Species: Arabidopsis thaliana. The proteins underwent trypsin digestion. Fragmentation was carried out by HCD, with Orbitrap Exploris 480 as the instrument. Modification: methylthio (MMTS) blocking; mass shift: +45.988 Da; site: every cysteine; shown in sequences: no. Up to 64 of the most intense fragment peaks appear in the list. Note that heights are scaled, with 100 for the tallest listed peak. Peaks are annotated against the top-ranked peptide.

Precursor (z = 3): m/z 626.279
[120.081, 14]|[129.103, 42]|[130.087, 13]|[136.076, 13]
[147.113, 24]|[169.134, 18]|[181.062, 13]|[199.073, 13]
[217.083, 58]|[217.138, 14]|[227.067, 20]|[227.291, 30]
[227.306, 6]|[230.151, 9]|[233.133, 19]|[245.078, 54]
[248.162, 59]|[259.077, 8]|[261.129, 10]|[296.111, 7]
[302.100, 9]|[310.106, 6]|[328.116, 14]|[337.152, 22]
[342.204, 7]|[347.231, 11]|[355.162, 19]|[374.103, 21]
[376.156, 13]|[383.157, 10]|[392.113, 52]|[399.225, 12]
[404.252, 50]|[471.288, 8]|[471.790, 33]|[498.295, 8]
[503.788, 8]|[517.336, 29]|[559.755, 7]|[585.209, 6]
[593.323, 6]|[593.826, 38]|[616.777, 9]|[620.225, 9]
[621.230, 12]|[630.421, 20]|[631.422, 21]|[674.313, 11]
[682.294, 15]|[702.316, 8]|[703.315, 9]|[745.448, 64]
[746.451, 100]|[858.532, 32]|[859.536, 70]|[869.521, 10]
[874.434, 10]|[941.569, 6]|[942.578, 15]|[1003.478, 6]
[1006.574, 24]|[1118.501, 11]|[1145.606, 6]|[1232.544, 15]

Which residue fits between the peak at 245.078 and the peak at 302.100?
The gap comes to 57.022. The residue that fits is glycine (G), residue mass 57.021.

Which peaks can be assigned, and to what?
[(129.103, "y1-H2O"), (130.087, "y1-NH3"), (147.113, "y1"), (217.083, "a2"), (227.067, "b2-H2O"), (245.078, "b2"), (296.111, "y2"), (302.100, "b3"), (383.157, "b4-H2O"), (559.755, "y9++"), (616.777, "y10++"), (674.313, "y5"), (682.294, "y11++"), (874.434, "y7"), (1003.478, "y8"), (1118.501, "y9"), (1232.544, "y10")]

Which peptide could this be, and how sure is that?
1. EDGVIMNDETVHQLCK (prob. 0.99)

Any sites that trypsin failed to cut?
There are none.